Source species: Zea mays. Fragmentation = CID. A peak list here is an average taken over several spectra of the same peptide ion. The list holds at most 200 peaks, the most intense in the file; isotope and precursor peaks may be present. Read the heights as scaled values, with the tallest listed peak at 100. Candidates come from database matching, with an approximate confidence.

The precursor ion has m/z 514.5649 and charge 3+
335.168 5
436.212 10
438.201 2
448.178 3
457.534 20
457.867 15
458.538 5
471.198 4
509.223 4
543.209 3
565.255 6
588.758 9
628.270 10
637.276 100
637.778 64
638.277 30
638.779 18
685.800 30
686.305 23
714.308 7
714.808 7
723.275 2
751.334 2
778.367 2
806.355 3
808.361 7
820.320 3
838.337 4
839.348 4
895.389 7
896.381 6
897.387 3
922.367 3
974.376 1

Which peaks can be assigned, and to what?
335.17 y3 +MGK, 436.21 y4 +T, 565.26 y5 +E, 751.33 y6 +W, 808.36 y7 +G, 895.39 y8 +S, 588.76 y11²⁺ +GSH, 637.28 y12²⁺ +P, 685.80 y13²⁺ +P, 457.53 y13³⁺, 714.31 y14²⁺ +G, 628.27 y12-H2O²⁺, 457.87 y13³⁺ M+1, 637.78 y12²⁺ M+1, 638.28 y12²⁺ M+2, 638.78 y12²⁺ M+3, 686.31 y13²⁺ M+1, 714.81 y14²⁺ M+1, 896.38 y8 M+1, 897.39 y8 M+2

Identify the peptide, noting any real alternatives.
GGGPPGSHSGWETMGK
Confidence in the match: confident, 99%